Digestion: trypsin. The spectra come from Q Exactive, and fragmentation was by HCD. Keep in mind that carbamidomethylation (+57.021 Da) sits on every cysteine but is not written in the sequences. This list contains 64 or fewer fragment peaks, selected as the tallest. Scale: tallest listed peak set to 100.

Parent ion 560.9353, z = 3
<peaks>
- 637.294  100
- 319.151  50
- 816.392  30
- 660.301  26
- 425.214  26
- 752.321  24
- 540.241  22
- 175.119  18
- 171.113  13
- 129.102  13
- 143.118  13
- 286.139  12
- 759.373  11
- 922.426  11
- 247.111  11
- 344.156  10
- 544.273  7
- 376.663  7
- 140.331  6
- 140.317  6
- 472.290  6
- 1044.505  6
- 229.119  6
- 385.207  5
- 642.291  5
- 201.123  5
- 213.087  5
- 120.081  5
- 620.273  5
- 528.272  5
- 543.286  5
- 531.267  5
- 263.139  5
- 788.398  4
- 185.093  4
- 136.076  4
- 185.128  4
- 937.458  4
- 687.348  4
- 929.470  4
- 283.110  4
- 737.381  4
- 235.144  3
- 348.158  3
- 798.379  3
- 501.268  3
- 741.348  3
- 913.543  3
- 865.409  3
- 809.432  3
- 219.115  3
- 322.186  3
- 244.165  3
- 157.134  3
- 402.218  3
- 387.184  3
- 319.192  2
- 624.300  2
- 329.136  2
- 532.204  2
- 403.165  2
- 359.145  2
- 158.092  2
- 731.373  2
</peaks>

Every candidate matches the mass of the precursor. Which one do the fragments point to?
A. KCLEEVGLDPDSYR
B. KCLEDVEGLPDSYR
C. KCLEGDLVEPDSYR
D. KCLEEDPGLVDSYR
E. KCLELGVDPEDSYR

Answer: A

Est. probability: 0.99
Annotated peaks:
175.119 y1 +R
425.214 y3 +SY
540.241 y4 +D
637.294 y5 +P
319.151 y5^2
752.321 y6 +D
376.663 y6^2
865.409 y7 +L
922.426 y8 +G
402.218 b3 +KCL
660.301 b5 +EE
759.373 b6 +V
816.392 b7 +G
929.470 b8 +L
1044.505 b9 +D
158.092 y1-NH3
620.273 y5-NH3
642.291 b5-H2O
798.379 b7-H2O
731.373 a6
788.398 a7
143.118 int. GL-CO
171.113 int. GL
185.093 int. DP-CO
201.123 int. EV-CO
213.087 int. DP
229.119 int. EV
286.139 int. EVG
385.207 int. VGLD
403.165 int. CLE
532.204 int. CLEE
136.076 immonium Y